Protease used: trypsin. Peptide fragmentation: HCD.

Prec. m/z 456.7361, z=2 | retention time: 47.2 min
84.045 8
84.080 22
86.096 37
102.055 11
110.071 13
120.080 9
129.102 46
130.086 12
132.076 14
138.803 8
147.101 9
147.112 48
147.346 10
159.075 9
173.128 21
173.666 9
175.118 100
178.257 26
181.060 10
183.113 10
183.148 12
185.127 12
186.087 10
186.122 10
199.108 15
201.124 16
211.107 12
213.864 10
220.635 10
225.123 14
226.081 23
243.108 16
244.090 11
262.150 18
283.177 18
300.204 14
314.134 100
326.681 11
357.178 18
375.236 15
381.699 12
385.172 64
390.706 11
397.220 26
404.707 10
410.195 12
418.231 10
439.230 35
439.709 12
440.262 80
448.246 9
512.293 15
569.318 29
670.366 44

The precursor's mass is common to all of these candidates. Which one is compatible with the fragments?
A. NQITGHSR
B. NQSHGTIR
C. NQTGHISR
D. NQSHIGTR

C: NQTGHISR. Matches (b and y ions) = 4 for A, 3 for B, 7 for C and 3 for D.

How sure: 99%
Annotated peaks:
175.118,y1
262.150,y2
375.236,y3
512.293,y4
569.318,y5
670.366,y6
243.108,b2
326.681,y6-H2O^2
390.706,y7-H2O^2
226.081,b2-NH3
84.045,immonium Q-NH3
86.096,immonium L/I
110.071,immonium H